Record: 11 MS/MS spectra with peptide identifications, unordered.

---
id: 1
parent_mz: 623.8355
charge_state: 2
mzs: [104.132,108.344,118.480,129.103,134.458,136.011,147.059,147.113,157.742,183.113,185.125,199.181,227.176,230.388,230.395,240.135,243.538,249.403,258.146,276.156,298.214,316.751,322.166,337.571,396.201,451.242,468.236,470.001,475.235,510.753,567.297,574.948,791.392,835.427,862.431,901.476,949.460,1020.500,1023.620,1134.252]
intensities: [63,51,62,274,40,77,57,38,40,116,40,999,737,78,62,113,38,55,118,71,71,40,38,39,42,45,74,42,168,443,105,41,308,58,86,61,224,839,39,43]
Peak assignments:
129.103  y1-H2O
147.113  y1
199.181  a2
227.176  b2
258.146  y2-H2O
276.156  y2
298.214  b3
396.201  y7^2
475.235  y9^2
510.753  y10^2
567.297  y11^2
791.392  y7
862.431  y8
949.460  y9
1020.500  y10
Match: LLASAGSNKEEK (secure)
Chemical formula: C52H91N15O20; Precursor error: -0.0 ppm; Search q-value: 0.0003; Order taken from the database: G6-E10

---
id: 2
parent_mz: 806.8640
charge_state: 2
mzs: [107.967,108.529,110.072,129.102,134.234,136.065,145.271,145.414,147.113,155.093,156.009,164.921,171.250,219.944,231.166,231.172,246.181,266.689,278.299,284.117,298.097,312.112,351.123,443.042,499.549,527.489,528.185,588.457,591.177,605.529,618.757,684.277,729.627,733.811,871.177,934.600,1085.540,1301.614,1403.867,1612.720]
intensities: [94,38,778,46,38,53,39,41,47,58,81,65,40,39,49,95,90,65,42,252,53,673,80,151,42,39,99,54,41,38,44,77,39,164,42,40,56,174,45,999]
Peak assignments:
110.072  Imm-H
129.102  y1-H2O
147.113  y1
246.181  y2
298.097  b2
528.185  b4
618.757  b10^2
684.277  b11^2
733.811  b12^2
1085.540  y9
1612.720  p
Match: HC[Carbamidomethyl]TEPDRPNEMVK (probable)
Chemical formula: C65H105N21O23S2; Precursor error: +0.1 ppm; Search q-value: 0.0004; Order taken from the database: H1-C2, T3-E4, P5-E10

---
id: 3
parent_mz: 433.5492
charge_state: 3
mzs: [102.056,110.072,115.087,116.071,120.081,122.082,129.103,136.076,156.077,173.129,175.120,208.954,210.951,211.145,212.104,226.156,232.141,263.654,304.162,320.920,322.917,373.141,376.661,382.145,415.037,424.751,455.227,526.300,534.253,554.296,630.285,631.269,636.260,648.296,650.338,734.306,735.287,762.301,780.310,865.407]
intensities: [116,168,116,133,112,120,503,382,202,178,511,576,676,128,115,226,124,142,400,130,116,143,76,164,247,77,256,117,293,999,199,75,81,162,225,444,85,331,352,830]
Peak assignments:
102.056  Imm-E
175.120  y1
212.104  b3
304.162  y2
455.227  b5
526.300  a6
534.253  y4
554.296  b6
630.285  y5-H2O
631.269  y5-NH3
648.296  y5
Match: GGPKDVPNTEER (secure)
Chemical formula: C53H87N17O21; Precursor error: -0.4 ppm; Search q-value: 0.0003; Order taken from the database: G1-P3, K4-D5, T9-E10

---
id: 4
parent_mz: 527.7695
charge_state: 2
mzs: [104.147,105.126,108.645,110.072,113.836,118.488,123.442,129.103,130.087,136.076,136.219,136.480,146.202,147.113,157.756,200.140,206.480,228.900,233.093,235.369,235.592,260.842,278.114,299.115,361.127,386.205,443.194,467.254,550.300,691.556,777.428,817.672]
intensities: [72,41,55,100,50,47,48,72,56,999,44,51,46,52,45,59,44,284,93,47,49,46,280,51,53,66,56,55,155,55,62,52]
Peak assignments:
129.103  y1-H2O
130.087  y1-NH3
136.076  Imm-Y
147.113  y1
278.114  b2
386.205  y3-NH3
550.300  y4
777.428  y6
Match: YNNIFQQK (probable)
Chemical formula: C48H71N13O14; Precursor error: +0.1 ppm; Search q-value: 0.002; Order taken from the database: Y1-N2, N3-I4, F5-Q7

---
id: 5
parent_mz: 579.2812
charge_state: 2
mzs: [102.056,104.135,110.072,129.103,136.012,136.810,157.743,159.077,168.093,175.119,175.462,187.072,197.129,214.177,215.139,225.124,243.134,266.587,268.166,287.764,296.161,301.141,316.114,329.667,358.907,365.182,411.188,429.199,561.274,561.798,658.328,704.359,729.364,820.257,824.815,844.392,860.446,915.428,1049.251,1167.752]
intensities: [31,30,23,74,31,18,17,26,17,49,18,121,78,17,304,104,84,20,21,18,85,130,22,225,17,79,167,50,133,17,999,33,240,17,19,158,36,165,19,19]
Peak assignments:
102.056  a1
159.077  internal GT
175.119  y1
187.072  internal AD
215.139  a2
225.124  b2-H2O
243.134  b2
296.161  b3-H2O
329.667  y8^2
365.182  y9^2
411.188  b4-H2O
429.199  b4
561.274  y7
658.328  y8
729.364  y9
844.392  y10
915.428  y11
Match: ELADAPGGGGGTR (secure)
Chemical formula: C46H76N16O19; Precursor error: +0.5 ppm; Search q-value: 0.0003; Order taken from the database: E1-L2, G7-T12

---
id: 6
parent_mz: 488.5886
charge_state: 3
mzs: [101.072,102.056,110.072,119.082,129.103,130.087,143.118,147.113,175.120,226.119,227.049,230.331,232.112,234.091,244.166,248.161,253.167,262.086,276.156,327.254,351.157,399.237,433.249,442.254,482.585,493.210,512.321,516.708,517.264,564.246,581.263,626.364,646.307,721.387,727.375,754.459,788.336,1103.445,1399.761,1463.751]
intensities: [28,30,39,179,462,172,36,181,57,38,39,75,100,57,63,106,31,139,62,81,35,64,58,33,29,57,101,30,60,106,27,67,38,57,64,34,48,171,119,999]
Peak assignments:
102.056  Imm-E
129.103  y1-H2O
130.087  y1-NH3
147.113  y1
253.167  b2-NH3
276.156  y2
399.237  b3
433.249  b7-H2O^2
442.254  b7^2
482.585  p-H2O^3
512.321  b4
517.264  y5-CH4SO
581.263  y5
626.364  b5
646.307  y6-CH4SO
754.459  b6
1463.751  p
Match: LRELNKEM[Oxidation]ASEK (secure)
Chemical formula: C60H106N18O22S; Precursor error: -0.7 ppm; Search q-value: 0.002; Order taken from the database: L1-E3, M8-S10

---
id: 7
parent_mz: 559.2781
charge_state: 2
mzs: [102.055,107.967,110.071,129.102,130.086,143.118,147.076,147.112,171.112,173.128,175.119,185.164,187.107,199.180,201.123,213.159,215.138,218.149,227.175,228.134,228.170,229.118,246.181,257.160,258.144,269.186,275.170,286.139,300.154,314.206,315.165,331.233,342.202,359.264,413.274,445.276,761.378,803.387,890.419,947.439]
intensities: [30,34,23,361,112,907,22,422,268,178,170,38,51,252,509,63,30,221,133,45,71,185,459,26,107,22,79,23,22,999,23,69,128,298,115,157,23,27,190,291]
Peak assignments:
102.055  Imm-E
129.102  y1-H2O
130.086  y1-NH3
143.118  a2
147.112  y1
171.112  b2
228.134  b3
257.160  y2-H2O
258.144  y2-NH3
275.170  y2
286.139  internal DGL
315.165  b4
445.276  y4
803.387  y7
890.419  y8
947.439  y9
Match: GLGSNEDGLQK (secure)
Chemical formula: C45H76N14O19; Precursor error: +0.5 ppm; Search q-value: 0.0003; Order taken from the database: G1-L2, N5-D7, G8-L9

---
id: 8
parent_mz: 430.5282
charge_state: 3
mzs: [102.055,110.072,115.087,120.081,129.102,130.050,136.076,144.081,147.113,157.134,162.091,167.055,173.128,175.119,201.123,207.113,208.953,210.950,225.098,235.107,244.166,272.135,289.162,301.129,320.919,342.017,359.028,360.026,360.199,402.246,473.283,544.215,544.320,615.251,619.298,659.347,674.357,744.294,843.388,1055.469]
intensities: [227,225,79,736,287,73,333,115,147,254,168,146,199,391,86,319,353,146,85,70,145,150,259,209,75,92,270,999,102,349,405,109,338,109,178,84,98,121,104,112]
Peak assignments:
110.072  Imm-H
120.081  Imm-F
175.119  y1
207.113  a2
235.107  b2
272.135  y2-NH3
289.162  y2
360.199  y3
619.298  y5
843.388  y7
1055.469  y9
Match: FSPDSHC[Carbamidomethyl]VANR (secure)
Chemical formula: C53H80N18O18S; Precursor error: +0.7 ppm; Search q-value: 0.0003; Order taken from the database: F1-S2, P3-D4, S5-H6, C7-V8

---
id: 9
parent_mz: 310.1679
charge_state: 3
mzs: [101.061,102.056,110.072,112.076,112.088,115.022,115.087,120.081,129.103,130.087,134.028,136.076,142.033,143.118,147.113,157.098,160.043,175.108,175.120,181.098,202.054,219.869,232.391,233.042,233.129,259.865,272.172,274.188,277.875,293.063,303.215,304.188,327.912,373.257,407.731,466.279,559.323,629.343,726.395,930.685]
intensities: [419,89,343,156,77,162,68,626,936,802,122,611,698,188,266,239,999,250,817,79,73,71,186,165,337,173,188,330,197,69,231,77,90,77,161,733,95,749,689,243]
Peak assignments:
112.088  Imm-R-NH3
136.076  Imm-Y
175.108  a2
175.120  y1
303.215  y2
466.279  y3
629.343  y4
726.395  y5
Match: TTPYYKR (secure)
Chemical formula: C43H65N11O12; Precursor error: +0.5 ppm; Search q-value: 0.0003; Order taken from the database: none

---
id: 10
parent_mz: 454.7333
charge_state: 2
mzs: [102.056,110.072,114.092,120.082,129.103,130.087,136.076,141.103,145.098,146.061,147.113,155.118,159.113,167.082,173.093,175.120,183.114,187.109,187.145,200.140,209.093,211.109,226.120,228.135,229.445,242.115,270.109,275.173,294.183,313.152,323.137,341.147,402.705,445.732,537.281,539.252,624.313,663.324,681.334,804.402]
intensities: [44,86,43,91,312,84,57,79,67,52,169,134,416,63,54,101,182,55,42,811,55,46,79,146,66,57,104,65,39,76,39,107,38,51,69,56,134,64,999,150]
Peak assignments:
120.082  Imm-F
175.120  y1
200.140  a2
211.109  b2-NH3
228.135  b2
445.732  p-H2O^2
537.281  y4
624.313  y5
663.324  y6-H2O
681.334  y6
Match: NLGSSQFR (secure)
Chemical formula: C38H61N13O13; Precursor error: +1.0 ppm; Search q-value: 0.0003; Order taken from the database: N1-L2, S5-F7

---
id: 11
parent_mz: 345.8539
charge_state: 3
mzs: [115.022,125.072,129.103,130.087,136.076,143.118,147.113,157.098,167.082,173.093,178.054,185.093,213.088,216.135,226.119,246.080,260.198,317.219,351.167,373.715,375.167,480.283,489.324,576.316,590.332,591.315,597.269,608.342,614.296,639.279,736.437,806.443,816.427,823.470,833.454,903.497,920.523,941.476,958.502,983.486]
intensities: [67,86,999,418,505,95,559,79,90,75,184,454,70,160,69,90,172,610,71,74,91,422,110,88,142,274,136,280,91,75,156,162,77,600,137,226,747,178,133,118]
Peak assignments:
129.103  y1-H2O
130.087  y1-NH3
136.076  Imm-Y
147.113  y1
185.093  a2
213.088  b2
216.135  internal SK
260.198  y2
317.219  y3
351.167  b6-H2O^2
480.283  y4
591.315  y5-NH3
608.342  y5
736.437  y6
806.443  y7-NH3
823.470  y7
903.497  y8-NH3
920.523  y8
Match: DPSKQYGLK (secure)
Chemical formula: C46H74N12O15; Precursor error: +0.2 ppm; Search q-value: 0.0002; Order taken from the database: none

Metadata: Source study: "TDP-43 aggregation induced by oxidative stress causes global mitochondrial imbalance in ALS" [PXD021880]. The sample under study is from Mus musculus. Digestion protease: trypsin. The mass spectrometer was Q Exactive HF. Fragment peaks have been charge-reduced to 1+ wherever their charge could be determined.